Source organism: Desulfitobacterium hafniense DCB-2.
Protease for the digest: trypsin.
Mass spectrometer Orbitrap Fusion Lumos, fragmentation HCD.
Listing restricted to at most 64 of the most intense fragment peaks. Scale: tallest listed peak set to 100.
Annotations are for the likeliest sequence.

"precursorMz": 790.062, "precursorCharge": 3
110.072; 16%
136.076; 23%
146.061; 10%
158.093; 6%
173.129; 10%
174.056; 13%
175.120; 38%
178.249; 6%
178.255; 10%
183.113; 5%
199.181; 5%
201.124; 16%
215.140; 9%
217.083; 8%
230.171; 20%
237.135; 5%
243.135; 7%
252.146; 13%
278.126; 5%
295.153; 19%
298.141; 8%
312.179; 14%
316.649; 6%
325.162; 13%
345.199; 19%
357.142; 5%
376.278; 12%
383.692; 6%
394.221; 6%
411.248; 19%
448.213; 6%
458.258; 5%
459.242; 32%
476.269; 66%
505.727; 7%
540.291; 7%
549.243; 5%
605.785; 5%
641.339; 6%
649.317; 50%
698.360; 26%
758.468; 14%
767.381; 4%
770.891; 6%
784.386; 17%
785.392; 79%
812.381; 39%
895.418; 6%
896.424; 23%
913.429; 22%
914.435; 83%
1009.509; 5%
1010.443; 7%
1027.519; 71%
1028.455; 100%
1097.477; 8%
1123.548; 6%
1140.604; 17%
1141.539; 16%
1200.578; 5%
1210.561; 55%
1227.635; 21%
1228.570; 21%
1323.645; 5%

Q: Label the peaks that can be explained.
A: b6 (1028.455); y8 (914.435); y7 (785.392); y9 (1027.519); b8-18 (1210.561); b3 (649.317); b4 (812.381); y1 (175.120); b2 (459.242); y6 (698.360); immonium Y (136.076); y8-18 (896.424); b5 (913.429); y11 (1227.635); b8 (1228.570); tag ion (230.171); y3 (411.248); b1 (345.199); y2-17 (295.153); p-17^3+ (784.386); y10 (1140.604); b7 (1141.539); internal LS (201.124); immonium H (110.072); y2 (312.179); internal LS-28 (173.129); internal IE-28 (215.140); internal TD (217.083); y4 (540.291); b6-18 (1010.443); internal IE (243.135); y5 (641.339); y1-17 (158.093); b5-18 (895.418); y3-17 (394.221); y9-18 (1009.509); a8 (1200.578); internal VH (237.135); b9-18 (1323.645); internal LS-18 (183.113); y7-18 (767.381)

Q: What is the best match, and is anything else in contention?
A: [TMT6plex]-DNW[Trp->Kynurenin]YTDLSIIESGTEVHR
Confidence in the match: high, 90%

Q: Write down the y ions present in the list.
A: y1, y2, y3, y4, y5, y6, y7, y8, y9, y10 and y11.

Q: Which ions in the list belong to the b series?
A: b1, b2, b3, b4, b5, b6, b7 and b8.